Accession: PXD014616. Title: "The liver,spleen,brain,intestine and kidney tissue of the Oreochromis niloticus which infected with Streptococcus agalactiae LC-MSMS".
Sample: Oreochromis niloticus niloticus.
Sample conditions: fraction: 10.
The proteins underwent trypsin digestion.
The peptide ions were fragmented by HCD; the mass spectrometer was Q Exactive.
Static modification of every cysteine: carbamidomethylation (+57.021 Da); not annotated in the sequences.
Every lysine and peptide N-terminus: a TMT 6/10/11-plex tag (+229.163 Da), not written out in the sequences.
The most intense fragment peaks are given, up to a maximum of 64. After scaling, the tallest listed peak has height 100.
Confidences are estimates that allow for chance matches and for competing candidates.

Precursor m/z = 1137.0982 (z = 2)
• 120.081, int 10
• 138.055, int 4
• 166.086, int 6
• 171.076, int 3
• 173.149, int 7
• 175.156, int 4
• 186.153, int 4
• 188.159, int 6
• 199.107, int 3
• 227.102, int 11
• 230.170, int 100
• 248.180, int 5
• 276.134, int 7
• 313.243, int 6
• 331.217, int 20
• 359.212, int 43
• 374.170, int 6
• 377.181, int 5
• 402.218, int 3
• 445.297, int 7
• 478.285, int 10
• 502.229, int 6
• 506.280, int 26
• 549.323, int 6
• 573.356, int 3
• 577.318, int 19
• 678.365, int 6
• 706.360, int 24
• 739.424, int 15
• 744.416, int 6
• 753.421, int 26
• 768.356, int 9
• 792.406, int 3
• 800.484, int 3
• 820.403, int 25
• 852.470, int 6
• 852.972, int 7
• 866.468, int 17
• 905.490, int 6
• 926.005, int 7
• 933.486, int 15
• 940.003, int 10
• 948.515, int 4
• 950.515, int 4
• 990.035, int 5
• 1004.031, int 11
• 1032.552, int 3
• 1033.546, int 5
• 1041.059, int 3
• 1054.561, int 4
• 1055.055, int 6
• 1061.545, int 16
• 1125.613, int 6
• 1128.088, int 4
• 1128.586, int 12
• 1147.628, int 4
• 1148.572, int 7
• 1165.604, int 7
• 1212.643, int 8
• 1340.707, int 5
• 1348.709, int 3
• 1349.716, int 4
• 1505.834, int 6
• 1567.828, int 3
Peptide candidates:
1. EFAENLQSKPEFQTF | near certain
Mods: only the fixed ones; Matched intensity: 82%; Backbone bonds with an ion: 13 of 14; Termini: one end was not made by the enzyme
Peak assignments: cleaved tag = 230.170, b1 = 359.212, b9++ = 753.421, b2 = 506.280, b5 = 820.403, b4 = 706.360, a1 = 331.217, b3 = 577.318, b11++ = 866.468, b7 = 1061.545, b6 = 933.486, precursor-NH3++ = 1128.586, int(PE) = 227.102, b13++ = 1004.031, a2 = 478.285, imm F = 120.081, b12++ = 940.003, y6 = 768.356, y8 = 1212.643, int(SK) = 445.297, int(FQ) = 276.134, b8 = 1148.572, y7 = 1125.613, int(PEF) = 374.170, a3 = 549.323, b9-H2O++ = 744.416, a4 = 678.365, b9 = 1505.834, y1 = 166.086, a6 = 905.490, int(PEFQ) = 502.229, b14++ isotope = 1055.055, y3-H2O = 377.181, a7 = 1033.546, y9 = 1340.707, precursor-H2O++ = 1128.088, b14++ = 1054.561, a5 = 792.406, int(QSK) = 573.356, y11 = 1567.828, int(PE-CO) = 199.107